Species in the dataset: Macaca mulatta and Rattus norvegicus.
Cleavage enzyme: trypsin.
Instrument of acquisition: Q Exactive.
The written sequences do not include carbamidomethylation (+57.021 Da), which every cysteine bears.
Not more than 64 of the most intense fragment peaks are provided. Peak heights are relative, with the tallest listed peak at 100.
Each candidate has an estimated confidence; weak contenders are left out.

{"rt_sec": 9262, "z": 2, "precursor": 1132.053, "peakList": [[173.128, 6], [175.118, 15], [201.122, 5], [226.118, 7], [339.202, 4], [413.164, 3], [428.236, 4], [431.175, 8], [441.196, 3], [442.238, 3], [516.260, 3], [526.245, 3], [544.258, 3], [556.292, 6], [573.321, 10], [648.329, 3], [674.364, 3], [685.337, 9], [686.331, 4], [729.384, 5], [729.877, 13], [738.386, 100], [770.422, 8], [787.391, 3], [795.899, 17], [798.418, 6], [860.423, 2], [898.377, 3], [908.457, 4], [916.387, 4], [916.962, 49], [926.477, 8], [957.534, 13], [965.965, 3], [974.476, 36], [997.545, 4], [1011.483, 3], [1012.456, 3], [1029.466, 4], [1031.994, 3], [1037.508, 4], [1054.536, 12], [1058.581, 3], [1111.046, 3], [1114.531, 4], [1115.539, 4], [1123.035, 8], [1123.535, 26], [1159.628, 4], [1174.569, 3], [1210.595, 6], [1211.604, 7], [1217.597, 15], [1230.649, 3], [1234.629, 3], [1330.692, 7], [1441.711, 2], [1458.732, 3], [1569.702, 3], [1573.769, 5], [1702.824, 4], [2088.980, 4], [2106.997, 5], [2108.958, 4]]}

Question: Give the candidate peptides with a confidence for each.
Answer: SIDDLEDQLYQQLEQNRR 99%

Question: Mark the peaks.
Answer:
- y1, 175.12
- y4, 573.32
- y9, 1234.63
- y10(2+), 674.36
- y11(2+), 738.39
- y12(2+), 795.90
- y13(2+), 860.42
- y14(2+), 916.96
- y15(2+), 974.48
- y16(2+), 1031.99
- b2, 201.12
- b4, 431.18
- b5, 544.26
- b8, 916.39
- b9, 1029.47
- b17, 2088.98
- y3-17, 428.24
- y4-17, 556.29
- y5-17, 685.34
- y6-17, 798.42
- y7-17, 926.48
- y8-17, 1054.54
- y9-17, 1217.60
- y10-17, 1330.69
- y11-17, 1458.73
- y11-18(2+), 729.38
- y11-17(2+), 729.88
- y12-17, 1573.77
- y12-17(2+), 787.39
- y13-17, 1702.82
- y14-17(2+), 908.46
- y15-17(2+), 965.97
- b4-18, 413.16
- b5-18, 526.25
- b8-18, 898.38
- a2, 173.13
- p-18(2+), 1123.04
- p-17(2+), 1123.54

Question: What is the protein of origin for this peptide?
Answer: Tropomyosin 1 (TPM1, F7GV63, Macaca mulatta), residues 252 to 269.

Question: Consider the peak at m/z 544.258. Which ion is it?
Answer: That peak, m/z 544.258, is b5: the first 5 residues (SIDDL), charge 1+.

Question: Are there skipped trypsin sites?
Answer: 1 in total, after R17.

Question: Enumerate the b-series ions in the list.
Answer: b2, b4, b5, b8, b9 and b17.